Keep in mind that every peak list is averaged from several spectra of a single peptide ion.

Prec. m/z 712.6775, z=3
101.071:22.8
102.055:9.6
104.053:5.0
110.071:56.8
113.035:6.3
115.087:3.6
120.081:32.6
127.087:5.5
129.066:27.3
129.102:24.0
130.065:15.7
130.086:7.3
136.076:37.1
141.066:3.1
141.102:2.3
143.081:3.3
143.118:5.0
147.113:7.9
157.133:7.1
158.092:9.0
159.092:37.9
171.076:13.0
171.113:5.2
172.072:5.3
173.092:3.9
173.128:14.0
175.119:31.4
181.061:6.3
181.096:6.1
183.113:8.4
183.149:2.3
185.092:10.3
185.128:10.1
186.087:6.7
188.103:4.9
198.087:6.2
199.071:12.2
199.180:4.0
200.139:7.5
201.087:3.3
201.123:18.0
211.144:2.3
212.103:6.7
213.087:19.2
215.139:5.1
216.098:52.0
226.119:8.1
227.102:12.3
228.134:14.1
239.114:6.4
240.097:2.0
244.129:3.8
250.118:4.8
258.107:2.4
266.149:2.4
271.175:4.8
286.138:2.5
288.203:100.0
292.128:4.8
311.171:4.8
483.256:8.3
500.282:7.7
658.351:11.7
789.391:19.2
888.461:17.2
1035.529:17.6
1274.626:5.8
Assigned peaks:
y1 +R	175.119
y2 +I	288.203
y4 +PD	500.282
y6 +SA	658.351
y7 +M	789.391
y8 +V	888.461
y9 +F	1035.529
b2 +TN	216.098
y1-NH3	158.092
y2-NH3	271.175
y4-NH3	483.256
b2-H2O	198.087
b2-NH3	199.071
b3-H2O	311.171
a2	188.103
int PD-CO	185.092
int NL-CO	200.139
int PD	213.087
int NL	228.134
int TH	239.114
int YQ	292.128
immonium Q	101.071
immonium M	104.053
immonium H	110.071
immonium F	120.081
immonium Y	136.076
Assignment: TNLN[+0.9840]YQQTHFVMSAPDIR [highly likely, 90%]
PTMs: deamidation on N4; Backbone bonds with an ion: 8 of 17; Protein match: Probable GTP-binding protein EngB (engB, P0A6P7); Protein's organism: Escherichia coli

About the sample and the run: Origin (species): Escherichia coli. Peptides were fragmented with HCD.